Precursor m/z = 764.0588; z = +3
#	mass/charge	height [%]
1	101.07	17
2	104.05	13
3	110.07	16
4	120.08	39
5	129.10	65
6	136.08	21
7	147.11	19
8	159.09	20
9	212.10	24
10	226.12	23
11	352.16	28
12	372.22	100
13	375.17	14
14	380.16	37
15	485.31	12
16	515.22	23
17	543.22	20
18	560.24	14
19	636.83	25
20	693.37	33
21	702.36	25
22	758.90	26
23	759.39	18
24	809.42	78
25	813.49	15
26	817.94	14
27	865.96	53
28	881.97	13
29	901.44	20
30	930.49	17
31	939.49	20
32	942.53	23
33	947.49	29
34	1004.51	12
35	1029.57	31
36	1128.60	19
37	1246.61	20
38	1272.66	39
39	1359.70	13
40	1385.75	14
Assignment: AGGPNYLTMLGSWEEKALPQK
Confidence: very strong, 99%
Other possibilities: none in contention
PTMs: none
Calculated monoisotopic mass: 2289.1464 Da
Bond coverage: 14 of 20
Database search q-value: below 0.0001
Protein: L-glutamate gamma-semialdehyde dehydrogenase (Amuc_2066, B2UPA5)
Residues whose order the peaks leave open: A1-G3, G11-S12, E15-A17, P19-Q20
Assigned peaks: {"y_1": 147.11, "y_3": 372.22, "y_4": 485.31, "y_7": 813.49, "y_8": 942.53, "y_9": 1128.60, "y_11": 1272.66, "y_11^2": 636.83, "y_12": 1385.75, "y_12^2": 693.37, "y_13^2": 758.90, "y_14^2": 809.42, "y_15^2": 865.96, "y_16^2": 947.49, "y_17^2": 1004.51, "y_18^3": 702.36, "b_6": 560.24, "y_1-H2O": 129.10, "b_5-NH3": 380.16, "b_6-NH3": 543.22, "a_2": 101.07, "internal PN": 212.10, "internal PQ": 226.12, "internal PNY": 375.17, "imm(M)": 104.05, "imm(Y)": 136.08, "imm(W)": 159.09}

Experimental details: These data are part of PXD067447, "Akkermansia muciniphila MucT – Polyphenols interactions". The sample was sourced from Akkermansia muciniphila ATCC BAA-835. Sample conditions: strain: MucT (ATCC BAA-835); material: cells; medium: basal medium; treatment: vehicle control; time: 21 h. Protein cleavage by trypsin. Acquired on Orbitrap Exploris 480 with HCD.